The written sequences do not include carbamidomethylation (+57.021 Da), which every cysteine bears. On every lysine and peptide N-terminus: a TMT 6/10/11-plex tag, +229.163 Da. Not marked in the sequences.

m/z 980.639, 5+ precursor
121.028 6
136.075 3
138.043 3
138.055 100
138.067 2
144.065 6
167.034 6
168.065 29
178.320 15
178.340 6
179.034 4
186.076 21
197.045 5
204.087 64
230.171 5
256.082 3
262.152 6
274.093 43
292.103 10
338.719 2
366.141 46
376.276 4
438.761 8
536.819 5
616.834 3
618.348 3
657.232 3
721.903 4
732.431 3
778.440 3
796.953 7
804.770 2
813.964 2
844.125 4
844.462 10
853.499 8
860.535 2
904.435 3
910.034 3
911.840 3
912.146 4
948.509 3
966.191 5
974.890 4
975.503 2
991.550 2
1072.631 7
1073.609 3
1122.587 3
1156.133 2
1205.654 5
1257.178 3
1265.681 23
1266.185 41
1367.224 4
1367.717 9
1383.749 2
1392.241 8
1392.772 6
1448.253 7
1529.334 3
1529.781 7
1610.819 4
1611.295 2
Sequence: KLCPDCPLLAPLN(HexNAc5Hex6NeuAc2)DSR via the M+2 peak
ID confidence: fairly high
Modifications: an N-glycan of composition HexNAc5Hex6NeuAc2 on N13 | Calculated monoisotopic mass: 4896.1589 Da | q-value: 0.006 | Source protein: Alpha-2-HS-glycoprotein (AHSG, P12763) | Stretches of unproven order: K1-D5, P7-L8, P11-D14, S15-R16
Peak assignments: HexNAc fragment oxonium (138.055), HexNAc oxonium (204.087), HexHexNAc oxonium (366.141), NeuAc-H2O oxonium (274.093), Y1²⁺ 13C (1266.185), HexNAc-2H2O oxonium (168.065), Y1²⁺ (1265.681), HexNAc-H2O oxonium (186.076), Y1³⁺ 13C (844.462), NeuAc oxonium (292.103), Y2²⁺ 13C (1367.717), Y3²⁺ (1448.253), b5 (1072.631), y2 (262.152), HexNAc fragment oxonium (144.065), b5²⁺ (536.819), intact tag (230.171), b8²⁺ (721.903), Y1³⁺ (844.125), Y2²⁺ (1367.224), HexHexNAcNeuAc oxonium (657.232), b12-H2O²⁺ (910.034), b9²⁺ (778.440), b6²⁺ (616.834), b10²⁺ (813.964)

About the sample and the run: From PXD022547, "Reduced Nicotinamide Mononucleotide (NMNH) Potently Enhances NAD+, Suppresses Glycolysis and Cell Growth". Sample: Homo sapiens. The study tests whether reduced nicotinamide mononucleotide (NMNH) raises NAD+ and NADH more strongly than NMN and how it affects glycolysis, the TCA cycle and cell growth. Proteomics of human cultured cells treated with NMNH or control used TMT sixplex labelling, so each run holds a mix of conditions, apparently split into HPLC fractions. Sample conditions: material: cultured cells. Digestion: trypsin. The mass spectrometer used was Orbitrap Fusion Lumos, with HCD as the fragmentation method.